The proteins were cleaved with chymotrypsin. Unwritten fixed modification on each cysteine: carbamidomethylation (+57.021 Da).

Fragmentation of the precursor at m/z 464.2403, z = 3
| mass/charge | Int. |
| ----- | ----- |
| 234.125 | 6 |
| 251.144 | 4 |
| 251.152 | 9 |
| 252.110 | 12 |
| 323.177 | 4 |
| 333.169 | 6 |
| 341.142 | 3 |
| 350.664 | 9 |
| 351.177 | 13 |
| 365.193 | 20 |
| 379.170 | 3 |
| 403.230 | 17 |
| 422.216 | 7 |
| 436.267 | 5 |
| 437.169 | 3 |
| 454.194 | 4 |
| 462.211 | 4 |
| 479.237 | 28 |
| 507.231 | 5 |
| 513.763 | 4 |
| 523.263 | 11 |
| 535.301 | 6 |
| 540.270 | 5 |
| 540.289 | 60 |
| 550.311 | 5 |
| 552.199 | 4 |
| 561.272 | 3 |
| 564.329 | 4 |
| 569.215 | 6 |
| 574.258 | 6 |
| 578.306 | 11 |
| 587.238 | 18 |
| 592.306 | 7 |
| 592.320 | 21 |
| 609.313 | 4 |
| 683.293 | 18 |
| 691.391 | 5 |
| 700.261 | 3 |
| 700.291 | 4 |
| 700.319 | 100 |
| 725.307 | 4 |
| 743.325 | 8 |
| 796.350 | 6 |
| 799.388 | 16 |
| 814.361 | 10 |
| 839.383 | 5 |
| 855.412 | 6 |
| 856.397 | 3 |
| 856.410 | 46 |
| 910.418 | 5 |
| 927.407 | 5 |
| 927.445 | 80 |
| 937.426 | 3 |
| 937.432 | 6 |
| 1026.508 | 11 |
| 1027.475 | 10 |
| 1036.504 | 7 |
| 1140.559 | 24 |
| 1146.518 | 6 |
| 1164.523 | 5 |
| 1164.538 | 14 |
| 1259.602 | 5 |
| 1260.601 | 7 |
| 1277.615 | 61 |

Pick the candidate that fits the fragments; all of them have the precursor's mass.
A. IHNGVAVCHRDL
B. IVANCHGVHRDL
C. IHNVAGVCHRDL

Candidate C: IHNVAGVCHRDL.

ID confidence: 0.99
Matched peaks: [(403.230, "y3"), (540.289, "y4"), (700.319, "y5"), (350.664, "y5++"), (799.388, "y6"), (856.410, "y7"), (927.445, "y8"), (1026.508, "y9"), (513.763, "y9++"), (1140.559, "y10"), (1277.615, "y11"), (251.152, "b2"), (365.193, "b3"), (535.301, "b5"), (592.320, "b6"), (691.391, "b7"), (1259.602, "b11"), (523.263, "y4-NH3"), (683.293, "y5-NH3"), (839.383, "y7-NH3"), (910.418, "y8-NH3"), (1260.601, "y11-NH3"), (564.329, "a6"), (252.110, "HN internal"), (351.177, "HNV internal"), (422.216, "HNVA internal")]